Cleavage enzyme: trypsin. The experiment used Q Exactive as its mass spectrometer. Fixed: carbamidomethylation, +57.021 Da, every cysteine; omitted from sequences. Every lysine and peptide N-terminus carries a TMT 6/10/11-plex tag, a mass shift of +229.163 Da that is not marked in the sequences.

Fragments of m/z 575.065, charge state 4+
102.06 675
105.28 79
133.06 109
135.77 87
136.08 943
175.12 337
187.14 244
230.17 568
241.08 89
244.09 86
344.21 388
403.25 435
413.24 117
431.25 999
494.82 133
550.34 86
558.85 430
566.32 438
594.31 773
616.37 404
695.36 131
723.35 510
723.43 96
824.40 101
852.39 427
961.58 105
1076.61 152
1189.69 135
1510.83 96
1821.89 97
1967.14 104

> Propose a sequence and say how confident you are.
NSYEETLDQLETLKR
Probability correct: 99%

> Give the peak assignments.
  102.06 imm. E
  136.08 imm. Y
  175.12 y1
  230.17 tag ion
  244.09 DQ internal
  344.21 b1
  403.25 a2
  413.24 b2-H2O
  431.25 b2
  494.82 y6++
  550.34 y7-NH3++
  558.85 y7++
  566.32 a3
  594.31 b3
  616.37 y8++
  695.36 a4
  723.35 b4
  723.43 y10++
  824.40 a5
  852.39 b5

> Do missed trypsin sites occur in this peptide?
Uncut after K14; total 1.

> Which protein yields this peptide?
Myosin heavy chain, fast skeletal muscle (myhz1.3, B8A569), residues 1488 to 1502 (other genes whose proteins hold it: 5).

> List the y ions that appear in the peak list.
y1, y6, y7, y8 and y10.

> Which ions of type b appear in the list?
b1, b2, b3, b4 and b5.